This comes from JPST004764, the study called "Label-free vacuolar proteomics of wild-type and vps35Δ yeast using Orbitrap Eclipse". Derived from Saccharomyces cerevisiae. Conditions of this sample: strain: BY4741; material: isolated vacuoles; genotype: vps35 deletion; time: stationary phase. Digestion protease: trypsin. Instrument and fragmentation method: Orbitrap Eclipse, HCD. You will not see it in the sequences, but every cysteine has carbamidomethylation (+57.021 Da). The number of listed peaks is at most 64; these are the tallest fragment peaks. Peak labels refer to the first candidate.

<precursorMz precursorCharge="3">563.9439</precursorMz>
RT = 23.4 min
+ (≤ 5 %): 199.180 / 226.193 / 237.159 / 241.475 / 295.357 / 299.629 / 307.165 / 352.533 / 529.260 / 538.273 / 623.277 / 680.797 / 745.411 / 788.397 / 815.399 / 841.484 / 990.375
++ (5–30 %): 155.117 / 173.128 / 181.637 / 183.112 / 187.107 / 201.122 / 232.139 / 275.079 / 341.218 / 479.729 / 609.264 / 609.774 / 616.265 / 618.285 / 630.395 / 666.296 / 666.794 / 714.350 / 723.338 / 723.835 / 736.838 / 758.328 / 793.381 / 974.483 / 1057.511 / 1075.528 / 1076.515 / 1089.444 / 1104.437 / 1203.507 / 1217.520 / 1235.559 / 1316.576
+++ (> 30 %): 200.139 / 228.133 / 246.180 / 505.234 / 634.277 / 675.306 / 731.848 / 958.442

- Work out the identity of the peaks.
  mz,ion
246.180,y2+
630.395,y5+
745.411,y6+
974.483,y8+
1075.528,y9+
538.273,y9++
1235.559,y10+
618.285,y10++
675.306,y11++
731.848,y12++
788.397,y13++
228.133,b2+
341.218,b3+
1057.511,y9-H2O+
529.260,y9-H2O++
609.774,y10-NH3++
666.296,y11-H2O++
666.794,y11-NH3++
723.338,y12-NH3++
200.139,a2+
275.079,internal-NC
723.835,y12-NH3++ M+1

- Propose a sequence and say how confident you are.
  1. NLINCTNDDRVEVK [0.99]

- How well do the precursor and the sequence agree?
  m/z (calc) = 563.9457; error = -3.1 ppm.

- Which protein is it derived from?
  Protein MON2 (MON2, P48563), residues 1033 to 1046.

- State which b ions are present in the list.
  b2 and b3.

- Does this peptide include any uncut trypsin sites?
  1 missed: after R10.